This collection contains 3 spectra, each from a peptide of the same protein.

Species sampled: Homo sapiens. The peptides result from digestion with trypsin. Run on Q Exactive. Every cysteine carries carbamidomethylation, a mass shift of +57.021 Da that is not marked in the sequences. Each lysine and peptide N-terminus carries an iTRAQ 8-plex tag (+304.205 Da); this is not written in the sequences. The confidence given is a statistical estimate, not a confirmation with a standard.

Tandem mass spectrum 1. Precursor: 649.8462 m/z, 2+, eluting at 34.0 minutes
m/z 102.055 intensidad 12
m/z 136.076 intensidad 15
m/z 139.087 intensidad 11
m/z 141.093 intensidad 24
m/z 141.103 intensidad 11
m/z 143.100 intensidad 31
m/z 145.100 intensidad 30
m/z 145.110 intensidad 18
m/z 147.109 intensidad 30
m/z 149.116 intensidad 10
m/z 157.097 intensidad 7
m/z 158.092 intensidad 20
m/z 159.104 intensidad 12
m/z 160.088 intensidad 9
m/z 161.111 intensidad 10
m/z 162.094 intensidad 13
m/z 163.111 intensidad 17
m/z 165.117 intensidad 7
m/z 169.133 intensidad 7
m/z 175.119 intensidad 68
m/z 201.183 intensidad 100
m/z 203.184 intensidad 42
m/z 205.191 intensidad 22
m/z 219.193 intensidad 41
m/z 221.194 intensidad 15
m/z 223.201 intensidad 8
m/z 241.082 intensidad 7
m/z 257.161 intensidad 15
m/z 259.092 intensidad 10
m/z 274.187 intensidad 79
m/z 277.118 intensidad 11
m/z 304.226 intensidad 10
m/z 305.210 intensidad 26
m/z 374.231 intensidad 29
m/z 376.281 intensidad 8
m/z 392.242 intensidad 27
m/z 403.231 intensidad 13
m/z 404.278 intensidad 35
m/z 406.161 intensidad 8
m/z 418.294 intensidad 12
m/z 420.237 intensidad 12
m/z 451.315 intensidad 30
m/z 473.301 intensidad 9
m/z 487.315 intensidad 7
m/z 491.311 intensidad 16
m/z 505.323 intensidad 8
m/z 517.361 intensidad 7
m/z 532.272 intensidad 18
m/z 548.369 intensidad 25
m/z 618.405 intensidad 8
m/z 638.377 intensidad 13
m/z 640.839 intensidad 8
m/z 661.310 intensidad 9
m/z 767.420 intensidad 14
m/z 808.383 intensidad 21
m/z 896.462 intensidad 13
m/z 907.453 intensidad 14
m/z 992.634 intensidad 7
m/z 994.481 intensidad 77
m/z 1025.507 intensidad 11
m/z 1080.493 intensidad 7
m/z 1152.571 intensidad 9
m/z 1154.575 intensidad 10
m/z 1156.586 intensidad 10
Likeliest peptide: SVFEEEVR
Confidence: near certain
Peak labels:
175.119: y(1)
274.187: y(2)
403.231: y(3)
532.272: y(4)
661.310: y(5)
808.383: y(6)
907.453: y(7)
392.242: b(1)
491.311: b(2)
638.377: b(3)
767.420: b(4)
896.462: b(5)
1025.507: b(6)
158.092: y(1)-NH3
257.161: y(2)-NH3
473.301: b(2)-H2O
640.839: p-H2O^2
406.161: int(FEE)
102.055: imm. E
305.210: intact tag

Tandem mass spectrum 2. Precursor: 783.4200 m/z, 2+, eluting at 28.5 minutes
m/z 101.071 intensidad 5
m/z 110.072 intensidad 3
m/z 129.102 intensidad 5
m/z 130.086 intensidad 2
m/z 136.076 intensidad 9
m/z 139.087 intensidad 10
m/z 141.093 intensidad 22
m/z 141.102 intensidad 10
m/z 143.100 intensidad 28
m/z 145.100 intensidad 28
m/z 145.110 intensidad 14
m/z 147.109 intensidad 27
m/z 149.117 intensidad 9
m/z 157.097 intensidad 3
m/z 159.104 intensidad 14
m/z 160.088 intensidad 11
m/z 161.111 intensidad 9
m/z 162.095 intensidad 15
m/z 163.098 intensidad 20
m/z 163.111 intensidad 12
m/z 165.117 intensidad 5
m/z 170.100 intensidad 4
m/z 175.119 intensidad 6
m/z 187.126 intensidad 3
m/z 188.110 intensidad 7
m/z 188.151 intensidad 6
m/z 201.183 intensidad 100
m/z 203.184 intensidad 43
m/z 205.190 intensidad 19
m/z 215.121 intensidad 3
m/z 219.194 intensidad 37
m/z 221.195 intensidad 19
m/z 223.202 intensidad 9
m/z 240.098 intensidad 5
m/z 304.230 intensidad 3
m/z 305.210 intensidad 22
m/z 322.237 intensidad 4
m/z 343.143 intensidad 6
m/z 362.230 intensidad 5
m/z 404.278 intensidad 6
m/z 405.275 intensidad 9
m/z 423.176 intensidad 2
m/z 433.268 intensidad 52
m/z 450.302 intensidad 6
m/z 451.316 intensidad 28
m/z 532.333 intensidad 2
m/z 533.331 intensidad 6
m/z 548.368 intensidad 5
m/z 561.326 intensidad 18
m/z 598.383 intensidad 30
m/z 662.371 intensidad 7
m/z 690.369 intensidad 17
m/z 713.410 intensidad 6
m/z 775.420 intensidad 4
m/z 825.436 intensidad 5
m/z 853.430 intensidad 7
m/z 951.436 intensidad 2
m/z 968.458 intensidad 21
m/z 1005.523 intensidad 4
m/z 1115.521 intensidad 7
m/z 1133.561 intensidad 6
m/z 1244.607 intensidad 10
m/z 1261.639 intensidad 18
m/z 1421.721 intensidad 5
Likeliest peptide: QQEYDFK
Confidence: near certain
Peak labels:
451.316: y(1)
598.383: y(2)
713.410: y(3)
1133.561: y(6)
433.268: b(1)
561.326: b(2)
690.369: b(3)
853.430: b(4)
968.458: b(5)
1115.521: b(6)
951.436: b(5)-NH3
405.275: a(1)
533.331: a(2)
662.371: a(3)
825.436: a(4)
101.071: imm. Q
136.076: imm. Y
305.210: intact tag

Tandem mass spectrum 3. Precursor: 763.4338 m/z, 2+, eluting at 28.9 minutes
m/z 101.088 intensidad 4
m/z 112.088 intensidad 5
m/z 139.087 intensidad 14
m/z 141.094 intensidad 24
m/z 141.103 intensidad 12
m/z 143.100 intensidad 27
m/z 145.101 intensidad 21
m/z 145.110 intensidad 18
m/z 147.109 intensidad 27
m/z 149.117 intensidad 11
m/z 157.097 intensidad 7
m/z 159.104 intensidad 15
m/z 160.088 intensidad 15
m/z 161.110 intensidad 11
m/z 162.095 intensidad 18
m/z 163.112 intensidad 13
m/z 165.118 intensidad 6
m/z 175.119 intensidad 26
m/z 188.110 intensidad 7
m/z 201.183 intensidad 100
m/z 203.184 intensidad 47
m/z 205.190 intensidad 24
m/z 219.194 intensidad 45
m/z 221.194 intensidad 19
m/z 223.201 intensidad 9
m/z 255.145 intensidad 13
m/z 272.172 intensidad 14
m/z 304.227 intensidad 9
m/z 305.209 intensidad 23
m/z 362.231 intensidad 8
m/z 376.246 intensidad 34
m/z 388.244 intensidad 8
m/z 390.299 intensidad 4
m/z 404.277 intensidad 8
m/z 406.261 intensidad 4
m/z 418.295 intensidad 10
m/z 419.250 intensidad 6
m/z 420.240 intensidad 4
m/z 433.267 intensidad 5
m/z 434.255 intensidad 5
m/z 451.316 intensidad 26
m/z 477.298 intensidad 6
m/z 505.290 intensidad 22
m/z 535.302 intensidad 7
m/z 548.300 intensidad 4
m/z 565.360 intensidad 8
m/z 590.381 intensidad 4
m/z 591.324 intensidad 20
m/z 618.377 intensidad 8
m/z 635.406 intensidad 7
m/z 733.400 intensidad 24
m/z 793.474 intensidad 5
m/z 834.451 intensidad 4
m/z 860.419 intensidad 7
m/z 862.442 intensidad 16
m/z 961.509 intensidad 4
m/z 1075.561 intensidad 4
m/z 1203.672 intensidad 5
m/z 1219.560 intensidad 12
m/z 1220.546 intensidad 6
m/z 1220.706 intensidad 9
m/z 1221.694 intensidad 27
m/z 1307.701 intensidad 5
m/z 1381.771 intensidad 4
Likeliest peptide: AELDEVNK
Confidence: near certain
Peak labels:
451.316: y(1)
565.360: y(2)
793.474: y(4)
376.246: b(1)
505.290: b(2)
618.377: b(3)
733.400: b(4)
862.442: b(5)
961.509: b(6)
1075.561: b(7)
477.298: a(2)
590.381: a(3)
834.451: a(5)
305.209: intact tag

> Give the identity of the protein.
Lamin-B2 (LMNB2, Q03252).

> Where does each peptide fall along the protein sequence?
AELDEVNK (126-133), SVFEEEVR (224-231), QQEYDFK (249-255).

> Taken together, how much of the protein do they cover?
They cover 4% of the protein, 23 of its 620 residues.